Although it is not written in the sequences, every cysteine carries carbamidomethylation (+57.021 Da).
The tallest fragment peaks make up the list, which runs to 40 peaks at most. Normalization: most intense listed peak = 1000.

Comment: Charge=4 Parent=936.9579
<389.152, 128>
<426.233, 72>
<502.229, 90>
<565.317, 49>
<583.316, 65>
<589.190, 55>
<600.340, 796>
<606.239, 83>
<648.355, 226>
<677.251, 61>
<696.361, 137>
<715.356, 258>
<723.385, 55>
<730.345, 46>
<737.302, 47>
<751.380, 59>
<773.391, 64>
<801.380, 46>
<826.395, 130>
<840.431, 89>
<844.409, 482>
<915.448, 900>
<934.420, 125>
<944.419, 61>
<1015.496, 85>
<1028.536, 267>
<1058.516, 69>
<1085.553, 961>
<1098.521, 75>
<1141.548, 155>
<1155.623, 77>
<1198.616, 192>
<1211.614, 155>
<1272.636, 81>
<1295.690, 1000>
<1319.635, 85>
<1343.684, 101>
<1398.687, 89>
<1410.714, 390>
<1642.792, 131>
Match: GEW(ox)LPGLASPDYLTGSLAGDNGFDPLGLAEDPENLK
Assignment confidence: 0.35
Neutral mass: 3743.802 Da
Annotated peaks:
389.152	b3
502.229	b4
583.316	y5-NH3
600.340	y5
648.355	y12^2
715.356	y6
751.380	b7-H2O
826.395	y7-H2O
840.431	b8
844.409	y7
915.448	y8
1028.536	y9
1085.553	y10
1198.616	y11
1295.690	y12
1410.714	y13
1642.792	b16-H2O

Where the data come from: Derived from Arabidopsis thaliana. Experimental condition: strain: Col-0; time: 2.5 weeks growth; medium: soil, 16 hour photoperiod. Proteolysis: trypsin. MS/MS acquired on Q Exactive.